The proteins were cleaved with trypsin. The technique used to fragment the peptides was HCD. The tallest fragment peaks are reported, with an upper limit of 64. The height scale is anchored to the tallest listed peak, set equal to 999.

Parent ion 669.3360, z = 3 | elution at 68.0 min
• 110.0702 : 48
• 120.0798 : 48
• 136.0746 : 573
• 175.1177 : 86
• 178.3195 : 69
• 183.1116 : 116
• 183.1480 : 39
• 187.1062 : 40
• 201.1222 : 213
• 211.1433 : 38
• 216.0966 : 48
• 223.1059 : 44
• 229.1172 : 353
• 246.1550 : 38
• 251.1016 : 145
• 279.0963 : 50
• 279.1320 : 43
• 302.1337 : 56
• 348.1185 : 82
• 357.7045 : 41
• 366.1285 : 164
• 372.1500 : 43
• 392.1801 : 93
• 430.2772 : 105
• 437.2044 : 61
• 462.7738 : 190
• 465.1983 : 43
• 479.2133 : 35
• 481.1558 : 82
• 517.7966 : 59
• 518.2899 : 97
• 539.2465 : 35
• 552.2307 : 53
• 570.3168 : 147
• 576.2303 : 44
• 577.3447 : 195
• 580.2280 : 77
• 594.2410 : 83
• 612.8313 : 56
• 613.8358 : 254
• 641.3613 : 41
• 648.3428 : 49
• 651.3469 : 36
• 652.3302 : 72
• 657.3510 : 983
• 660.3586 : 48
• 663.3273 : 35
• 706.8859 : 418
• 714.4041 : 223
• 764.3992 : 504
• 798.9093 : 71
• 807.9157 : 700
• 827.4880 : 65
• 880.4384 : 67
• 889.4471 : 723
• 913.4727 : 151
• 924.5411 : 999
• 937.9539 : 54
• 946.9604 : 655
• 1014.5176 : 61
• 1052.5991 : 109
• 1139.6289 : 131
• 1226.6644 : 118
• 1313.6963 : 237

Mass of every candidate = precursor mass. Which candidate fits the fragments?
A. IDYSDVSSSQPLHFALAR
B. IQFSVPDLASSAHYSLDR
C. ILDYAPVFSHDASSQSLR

It's A: IDYSDVSSSQPLHFALAR. Per candidate, the matched b and y ions number 25 for A, 2 for B and 2 for C.

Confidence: confident, 99%
Peak assignments:
110.0702  immonium H
120.0798  immonium F
136.0746  immonium Y
175.1177  y1
183.1480  int(PL-CO)
187.1062  int(VS)
201.1222  a2
211.1433  int(PL)
216.0966  int(SQ)
223.1059  int(YS-CO)
229.1172  b2
246.1550  y2
251.1016  int(YS)
279.0963  int(DY)
302.1337  int(SDV)
348.1185  int(DYS-H2O)
357.7045  y6(2+)
366.1285  int(DYS)
392.1801  b3
430.2772  y4
462.7738  y8(2+)
465.1983  int(YSDV)
479.2133  b4
481.1558  int(DYSD)
518.2899  y9-NH3(2+)
570.3168  y10(2+)
576.2303  b5-H2O
577.3447  y5
594.2410  b5
613.8358  y11(2+)
648.3428  y12-H2O(2+)
657.3510  y12(2+)
663.3273  precursor-H2O(3+)
706.8859  y13(2+)
714.4041  y6
764.3992  y14(2+)
798.9093  y15-H2O(2+)
807.9157  y15(2+)
827.4880  y7
880.4384  y16-H2O(2+)
889.4471  y16(2+)
924.5411  y8
937.9539  y17-H2O(2+)
946.9604  y17(2+)
1052.5991  y9
1139.6289  y10
1226.6644  y11
1313.6963  y12